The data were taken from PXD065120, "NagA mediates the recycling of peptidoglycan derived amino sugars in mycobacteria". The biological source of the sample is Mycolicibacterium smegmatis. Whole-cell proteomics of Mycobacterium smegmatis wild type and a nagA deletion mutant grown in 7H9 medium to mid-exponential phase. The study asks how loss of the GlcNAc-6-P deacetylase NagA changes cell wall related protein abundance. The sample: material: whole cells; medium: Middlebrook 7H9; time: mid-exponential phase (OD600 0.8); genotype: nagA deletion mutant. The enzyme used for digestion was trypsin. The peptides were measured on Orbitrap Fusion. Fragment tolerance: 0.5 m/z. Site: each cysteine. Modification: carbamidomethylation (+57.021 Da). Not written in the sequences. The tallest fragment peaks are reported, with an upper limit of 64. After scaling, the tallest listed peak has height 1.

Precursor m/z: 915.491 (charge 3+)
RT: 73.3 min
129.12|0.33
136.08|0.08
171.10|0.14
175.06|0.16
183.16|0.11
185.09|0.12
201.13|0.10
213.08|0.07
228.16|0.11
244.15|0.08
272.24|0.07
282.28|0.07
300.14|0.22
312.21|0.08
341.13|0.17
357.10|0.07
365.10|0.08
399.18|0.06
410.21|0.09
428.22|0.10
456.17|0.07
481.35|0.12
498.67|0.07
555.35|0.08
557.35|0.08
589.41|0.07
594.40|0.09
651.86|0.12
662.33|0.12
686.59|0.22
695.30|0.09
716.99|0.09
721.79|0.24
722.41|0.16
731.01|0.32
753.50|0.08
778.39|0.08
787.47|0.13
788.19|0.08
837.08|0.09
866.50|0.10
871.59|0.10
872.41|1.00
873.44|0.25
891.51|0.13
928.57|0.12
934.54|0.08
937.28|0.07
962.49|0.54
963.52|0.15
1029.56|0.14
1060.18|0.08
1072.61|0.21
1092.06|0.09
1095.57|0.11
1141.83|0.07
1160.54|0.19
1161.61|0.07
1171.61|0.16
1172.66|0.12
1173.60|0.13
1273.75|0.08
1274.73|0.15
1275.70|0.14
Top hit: LRHELELAPQDSAIVSIPITGAEER (very strong)
Elemental formula: C119H198N34O40; Theoretical neutral mass: 2743.4505 Da; Backbone bonds with an ion: 12 of 24; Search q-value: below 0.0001; Protein match: Aminotransferase class V (MSMEI_0952, I7FXD8); Order not shown by the fragments: L1-R2, H3-E6, P9-Q10, S12-A13, S16-I17, P18-I19, T20-E24
Fragment annotation:
- y1, 175.06
- y6, 662.33
- y8, 872.41
- y10, 1072.61
- y11, 1171.61
- b2++, 136.08
- b6, 778.39
- b7, 891.51
- b8, 962.49
- b10++, 594.40
- b11++, 651.86
- b13++, 731.01
- b14++, 787.47
- b15++, 837.08
- b17++, 937.28
- y22-H2O++, 1160.54
- b16-H2O++, 871.59
- a8, 934.54
- b12++ or b19+++, 695.30
- y14++ or b13-H2O++, 721.79
- b8 13C, 963.52
- y11 13C, 1172.66